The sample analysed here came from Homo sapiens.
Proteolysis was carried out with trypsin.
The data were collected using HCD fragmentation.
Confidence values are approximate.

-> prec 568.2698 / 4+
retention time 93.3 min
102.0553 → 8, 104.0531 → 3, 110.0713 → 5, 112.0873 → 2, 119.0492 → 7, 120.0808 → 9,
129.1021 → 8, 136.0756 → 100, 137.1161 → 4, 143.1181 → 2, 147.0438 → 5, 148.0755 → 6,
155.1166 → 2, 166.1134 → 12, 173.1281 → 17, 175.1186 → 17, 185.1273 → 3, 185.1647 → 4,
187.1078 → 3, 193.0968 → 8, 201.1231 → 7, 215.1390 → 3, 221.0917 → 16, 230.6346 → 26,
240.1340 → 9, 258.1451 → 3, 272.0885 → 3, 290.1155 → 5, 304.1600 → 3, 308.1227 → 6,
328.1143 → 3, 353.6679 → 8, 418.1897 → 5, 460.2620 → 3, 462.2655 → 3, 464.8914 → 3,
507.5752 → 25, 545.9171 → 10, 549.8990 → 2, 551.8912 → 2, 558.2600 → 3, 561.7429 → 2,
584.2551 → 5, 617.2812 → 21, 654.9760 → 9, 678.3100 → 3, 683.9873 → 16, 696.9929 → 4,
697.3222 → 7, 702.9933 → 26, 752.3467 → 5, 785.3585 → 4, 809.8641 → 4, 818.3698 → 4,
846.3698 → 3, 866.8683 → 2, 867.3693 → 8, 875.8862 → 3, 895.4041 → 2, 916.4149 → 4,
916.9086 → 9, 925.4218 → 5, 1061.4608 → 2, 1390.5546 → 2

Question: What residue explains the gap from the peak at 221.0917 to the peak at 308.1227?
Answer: The gap equals 87.0310 and corresponds to serine (S), which has a residue mass of 87.0320.

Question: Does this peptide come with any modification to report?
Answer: Negative.

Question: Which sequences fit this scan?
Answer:
1) YGSIVDDERLSAEEMDERR (prob. 0.99)

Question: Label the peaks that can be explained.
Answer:
| m/z | ion |
|---|---|
| 102.0553 | imm. E |
| 104.0531 | imm. M |
| 112.0873 | imm. R-NH3 |
| 136.0756 | imm. Y |
| 166.1134 | y2++ |
| 173.1281 | internal SI-CO |
| 175.1186 | y1 |
| 193.0968 | a2 |
| 201.1231 | internal SI |
| 221.0917 | b2 |
| 230.6346 | y3++ |
| 240.1340 | internal GSI-H2O |
| 258.1451 | internal GSI |
| 290.1155 | b3-H2O |
| 308.1227 | b3 |
| 353.6679 | y5++ |
| 418.1897 | y6++ |
| 460.2620 | y3 |
| 507.5752 | y12+++ |
| 545.9171 | y13+++ |
| 558.2600 | y4-NH3 |
| 561.7429 | y9++ |
| 584.2551 | y14+++ |
| 617.2812 | y15+++ |
| 654.9760 | y16+++ |
| 683.9873 | y17+++ |
| 702.9933 | y18+++ |
| 752.3467 | y12-NH3++ |
| 809.8641 | y13-NH3++ |
| 818.3698 | y13++ |
| 867.3693 | y14-NH3++ |
| 875.8862 | y14++ |
| 916.4149 | y15-H2O++ |
| 916.9086 | y15-NH3++ |
| 925.4218 | y15++ |

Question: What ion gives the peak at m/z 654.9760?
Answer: mz=654.9760; ion=y16+++; description=the last 16 residues (IVDDERLSAEEMDERR), charge 3+